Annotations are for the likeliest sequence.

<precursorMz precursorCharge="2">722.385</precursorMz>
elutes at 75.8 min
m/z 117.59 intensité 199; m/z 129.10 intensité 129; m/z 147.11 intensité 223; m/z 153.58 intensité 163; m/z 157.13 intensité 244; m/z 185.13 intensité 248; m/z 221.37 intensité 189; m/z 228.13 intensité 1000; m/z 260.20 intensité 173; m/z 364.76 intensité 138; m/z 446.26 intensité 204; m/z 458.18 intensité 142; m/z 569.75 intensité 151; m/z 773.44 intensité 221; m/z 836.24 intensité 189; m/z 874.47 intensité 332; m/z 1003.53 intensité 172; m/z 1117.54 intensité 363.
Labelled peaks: 147.11 is y1 +K, 260.20 is y2 +L, 446.26 is y4 +DA, 773.44 is y7 +DLV, 1003.53 is y9 +ET, 228.13 is b3 +GGI, 129.10 is y1-H2O, 157.13 is AL-CO internal, 185.13 is AL internal
Ranked matches:
* GGIVNETDLVDALK | 90%
Modified residues: none; Explained intensity: 58%; Protein's organism: Nitrospira moscoviensis; Observed mass: 1442.755 Da; Order not fixed by the main ion series: G1-I3, V4-N5, E6-T7, D8-V10, D11-A12

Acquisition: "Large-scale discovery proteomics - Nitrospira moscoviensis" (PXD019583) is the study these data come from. The specimen is from Nitrospira moscoviensis. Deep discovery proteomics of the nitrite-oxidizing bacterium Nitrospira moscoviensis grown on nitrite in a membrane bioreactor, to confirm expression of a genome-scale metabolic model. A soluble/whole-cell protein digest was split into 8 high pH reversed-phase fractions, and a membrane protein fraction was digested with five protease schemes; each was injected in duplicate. The sample: run type: fraction series; strain: M-1; genome: NZ_CP011801.1; material: cells; medium: NOB mineral salts medium with nitrite; setting: membrane bioreactor, steady state; extract: soluble protein fraction, high pH reversed-phase fractionated; fraction: high pH fraction 3. Digestion enzyme: trypsin. The instrument used was Q Exactive.